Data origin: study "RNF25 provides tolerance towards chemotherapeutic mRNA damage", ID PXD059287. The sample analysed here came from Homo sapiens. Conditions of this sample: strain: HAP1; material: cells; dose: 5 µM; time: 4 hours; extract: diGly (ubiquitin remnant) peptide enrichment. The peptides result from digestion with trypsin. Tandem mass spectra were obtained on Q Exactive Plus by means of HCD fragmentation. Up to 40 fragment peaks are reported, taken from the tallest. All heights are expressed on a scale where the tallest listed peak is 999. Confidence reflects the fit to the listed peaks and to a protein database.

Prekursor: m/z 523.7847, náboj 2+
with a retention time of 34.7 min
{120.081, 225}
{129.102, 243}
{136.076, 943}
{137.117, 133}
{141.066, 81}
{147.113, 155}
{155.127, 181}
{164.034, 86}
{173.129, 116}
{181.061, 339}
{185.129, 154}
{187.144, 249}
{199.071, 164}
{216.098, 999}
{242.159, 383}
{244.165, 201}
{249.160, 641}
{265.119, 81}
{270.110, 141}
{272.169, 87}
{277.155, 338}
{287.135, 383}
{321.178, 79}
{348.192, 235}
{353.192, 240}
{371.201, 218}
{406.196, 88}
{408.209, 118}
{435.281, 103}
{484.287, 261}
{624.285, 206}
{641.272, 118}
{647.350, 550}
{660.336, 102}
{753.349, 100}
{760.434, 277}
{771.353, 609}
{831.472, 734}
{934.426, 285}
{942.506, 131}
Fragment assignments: 155.127 is y1 +K[Label:13C(6)15N(2)], 242.159 is y2 +S, 371.201 is y3 +E, 484.287 is y4 +L, 647.350 is y5 +Y, 760.434 is y6 +I, 831.472 is y7 +A, 216.098 is b2 +SQ, 287.135 is b3 +A, 137.117 is y1-H2O, 353.192 is y3-H2O, 942.506 is y8-NH3, 199.071 is b2-NH3, 270.110 is b3-NH3, 185.129 is AI internal, 249.160 is IY-CO internal, 277.155 is IY internal, 348.192 is AIY internal, 406.196 is YLE internal, 136.076 is immonium Y
Candidate: SQAIYLESK[Label:13C(6)15N(2)]
Conf.: 99%
Other possibilities: none
Modified residues: a heavy SILAC label on K9; Calculated mass: 1045.5535 Da; Share of listed intensity explained: 67%; Backbone bonds with an ion: 7 of 8; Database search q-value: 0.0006; Precursor neutral mass: 1045.555 Da; Order not fixed by the main ion series: S1-Q2